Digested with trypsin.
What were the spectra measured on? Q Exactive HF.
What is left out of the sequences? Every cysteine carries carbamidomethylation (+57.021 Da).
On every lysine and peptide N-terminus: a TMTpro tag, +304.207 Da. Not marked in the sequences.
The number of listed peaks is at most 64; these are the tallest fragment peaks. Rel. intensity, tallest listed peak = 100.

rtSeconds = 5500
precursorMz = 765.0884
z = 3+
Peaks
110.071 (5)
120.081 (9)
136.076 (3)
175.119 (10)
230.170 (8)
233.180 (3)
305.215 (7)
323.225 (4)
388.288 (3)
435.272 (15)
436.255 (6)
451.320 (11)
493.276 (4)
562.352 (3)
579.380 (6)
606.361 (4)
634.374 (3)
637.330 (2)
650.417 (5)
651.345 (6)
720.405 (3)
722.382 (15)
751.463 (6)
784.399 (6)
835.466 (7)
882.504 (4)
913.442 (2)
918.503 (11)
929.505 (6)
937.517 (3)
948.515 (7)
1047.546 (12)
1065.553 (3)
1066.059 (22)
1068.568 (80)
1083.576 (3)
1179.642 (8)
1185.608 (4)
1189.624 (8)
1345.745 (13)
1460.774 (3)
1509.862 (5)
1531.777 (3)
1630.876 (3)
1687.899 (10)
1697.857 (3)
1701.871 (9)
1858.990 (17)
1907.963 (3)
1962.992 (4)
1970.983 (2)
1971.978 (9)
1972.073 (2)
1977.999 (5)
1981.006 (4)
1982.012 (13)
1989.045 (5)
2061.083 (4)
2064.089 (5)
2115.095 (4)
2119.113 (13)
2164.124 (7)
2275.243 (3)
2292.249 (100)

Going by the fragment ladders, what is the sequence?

The precursor ion (m/z 765.0884, charge 3+) has a neutral mass of 2292.243 Da.

The y ions, taken from the C-terminus, build up from water plus a proton (19.018):
y1 175.119: +156.101 = R
y3 435.272: +260.153 = a gap that fits F + L/I (order open)
y5 637.330: +202.058 = a gap that fits A + M, or D + S (order open)
y6 784.399: +147.069 = F
y7 913.442: +129.043 = E
y8 1345.745: +432.303 = K(+304.21)
y9 1460.774: +115.029 = D
y11 1630.876: +170.102 = a gap that fits A + V, or G + L/I (order open)
y12 1687.899: +57.023 = G
Intact peptide (MH+) less the final y ion: 605.35 = a stretch of undetermined residues

b series (read from the N-terminus; start 1.007, a proton):
b1 436.255: +435.248 = M with the terminal +304.21
b2 493.276: +57.021 = G
b3 606.361: +113.085 = L/I
b? 720.405: +114.044 = a mass that would fit N, or G + G
b? 948.515: +228.110 = a gap that fits D + L/I, or E + V, or M + P (order open)
b? 1509.862: +561.347 = a gap that fits E + K(+304.21) (order open)
b? 1858.990: +349.128 = a gap that fits W + Y (order open)
b? 1972.073: +113.083 = L/I
Gap between the last b ion and the whole peptide (MH+, less water): 303.17 = a gap that fits F + R (order open)

Given the precursor mass, the b ion at 720.405 and the y ion at 1630.876 break bonds that are 57.02 apart: G
Given the precursor mass, the b ion at 720.405 and the y ion at 1460.774 break bonds that are 113.08 apart: L/I
Given the precursor mass, the b ion at 1972.073 and the y ion at 175.119 break bonds that are 147.07 apart: F

These singly charged ions give only part of the sequence: MGLGGLDKEF{202.058}LFR. Each L may be isoleucine.

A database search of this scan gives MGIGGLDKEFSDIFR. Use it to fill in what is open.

Gap 202.058 -> SD (202.059)
Whole peptide: calculated 2292.243 Da, measured 2292.243.

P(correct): 0.99
What each peak is:
120.08 → immonium F
175.12 → y1+
305.22 → cleaved tag
435.27 → y3+
436.26 → b1+
493.28 → b2+
606.36 → b3+
637.33 → y5+
720.41 → b5+
722.38 → y9-NH3++
784.40 → y6+
913.44 → y7+
929.51 → y14++
948.52 → b7+
1345.75 → y8+
1460.77 → y9+
1509.86 → b9+
1630.88 → y11+
1687.90 → y12+
1858.99 → b12+
1972.07 → b13+